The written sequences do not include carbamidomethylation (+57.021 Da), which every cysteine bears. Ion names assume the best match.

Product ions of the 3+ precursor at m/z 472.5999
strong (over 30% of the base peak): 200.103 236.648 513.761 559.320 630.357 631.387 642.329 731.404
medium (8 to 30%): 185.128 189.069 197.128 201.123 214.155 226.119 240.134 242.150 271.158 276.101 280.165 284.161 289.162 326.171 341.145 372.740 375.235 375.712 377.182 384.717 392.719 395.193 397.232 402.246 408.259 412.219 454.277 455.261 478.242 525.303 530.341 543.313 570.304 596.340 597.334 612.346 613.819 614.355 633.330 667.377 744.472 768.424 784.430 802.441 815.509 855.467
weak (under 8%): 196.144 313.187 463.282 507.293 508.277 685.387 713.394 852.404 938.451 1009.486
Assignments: 375.235 y3 +TVR | 236.648 y4++ +P | 559.320 y5 +S | 280.165 y5++ | 630.357 y6 +A | 731.404 y7 +T | 802.441 y8 +A | 242.150 b2 +QI | 543.313 b5 +TSL | 614.355 b6 +A | 685.387 b7 +A | 454.277 y4-H2O | 455.261 y4-NH3 | 271.158 y5-H2O++ | 612.346 y6-H2O | 713.394 y7-H2O | 784.430 y8-H2O | 392.719 y8-H2O++ | 855.467 y9-H2O | 326.171 b3-NH3 | 412.219 b4-H2O | 525.303 b5-H2O | 596.340 b6-H2O | 667.377 b7-H2O | 768.424 b8-H2O | 214.155 a2 | 185.128 internal LA | 201.123 internal SL
Best candidate: QITSLAATASPTVR
Certainty: 0.99
PTMs: none
Monoisotopic mass: 1414.7780 Da
Mass error: -0.1 ppm
Matched intensity: 48%
Protein: Putative mitochondrial outer membrane beta-barrel protein (CTHT_0046540, G0S9N6)
Location: 247-260
Protein's organism: Chaetomium thermophilum
Residues whose order the peaks leave open: Q1-I2, T3-L5, T12-R14

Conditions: The sample originates from Thermochaetoides thermophila. Sample conditions: material: purified mitochondrial complex I. Digested with trypsin. Precursors were fragmented using HCD; instrument: Orbitrap Fusion Lumos.